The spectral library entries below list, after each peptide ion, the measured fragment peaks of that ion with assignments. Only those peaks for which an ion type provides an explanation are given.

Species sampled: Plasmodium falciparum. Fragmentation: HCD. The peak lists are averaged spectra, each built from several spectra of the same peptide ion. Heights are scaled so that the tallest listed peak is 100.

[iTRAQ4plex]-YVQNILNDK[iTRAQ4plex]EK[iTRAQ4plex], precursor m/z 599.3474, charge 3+
136.076:20 <imm(Y)>, 145.109:23 <tag ion>, 291.215:100 <y(1)>, 346.731:32 <y(3)^2>, 402.247:12 <y(2)-H2O>
420.257:11 <y(2)>, 461.266:7 <y(5)^2>, 517.807:7 <y(6)^2>, 535.301:8 <b(3)>, 593.675:27 <p-NH3^3>
621.349:11 <a(4)>, 631.375:11 <y(8)^2>, 649.343:100 <b(4)>, 686.397:11 <y(9)-H2O^2>, 686.890:11 <y(9)-NH3^2>
692.455:10 <y(3)>, 762.427:23 <b(5)>, 921.527:6 <y(5)>
Reliability: high

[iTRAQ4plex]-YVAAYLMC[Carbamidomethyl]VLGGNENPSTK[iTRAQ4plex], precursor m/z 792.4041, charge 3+
133.043:16 <imm(C(cam))>, 136.076:16 <imm(Y)>, 145.109:11 <tag ion>, 171.113:2 <VA internal>, 172.072:2 <GN internal>
226.082:4 <NE-H2O internal>, 244.093:5 <NE internal>, 291.215:40 <y(1)>, 308.173:8 <b(1)>, 358.136:4 <NEN internal>
374.252:3 <y(2)-H2O>, 379.246:3 <a(2)>, 392.263:24 <y(2)>, 407.240:12 <b(2)>, 450.284:4 <a(3)>
478.279:36 <b(3)>, 479.293:16 <y(3)>, 521.321:3 <a(4)>, 549.316:91 <b(4)>, 558.337:7 <y(4)-H2O>
576.348:100 <y(4)>, 672.381:2 <y(5)-H2O>, 673.364:4 <y(5)-NH3>, 684.385:16 <a(5)>, 690.390:23 <y(5)>
712.379:84 <b(5)>, 797.469:4 <a(6)>, 801.423:4 <y(6)-H2O>, 819.434:6 <y(6)>, 825.464:57 <b(6)>
933.479:4 <y(7)>, 956.505:11 <b(7)>, 990.497:8 <y(8)>, 1030.495:6 <y(9)-NH3>, 1047.519:22 <y(9)>
1116.534:4 <b(8)>, 1160.604:8 <y(10)>
Reliability: high

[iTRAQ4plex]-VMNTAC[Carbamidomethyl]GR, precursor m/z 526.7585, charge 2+
145.107:14 <tag ion>, 158.092:7 <y(1)-NH3>, 175.119:6 <y(1)>, 392.172:6 <y(3)>, 463.207:17 <y(4)>
489.259:9 <b(3)>, 517.752:8 <p-H2O^2>, 518.246:20 <p-NH3^2>, 564.256:24 <y(5)>, 572.300:9 <b(4)-H2O>
590.306:7 <b(4)>, 643.333:5 <b(5)-H2O>, 661.274:6 <y(6)-NH3>, 661.345:6 <b(5)>, 678.298:42 <y(6)>
792.309:5 <y(7)-NH3>, 809.339:100 <y(7)>
Reliability: high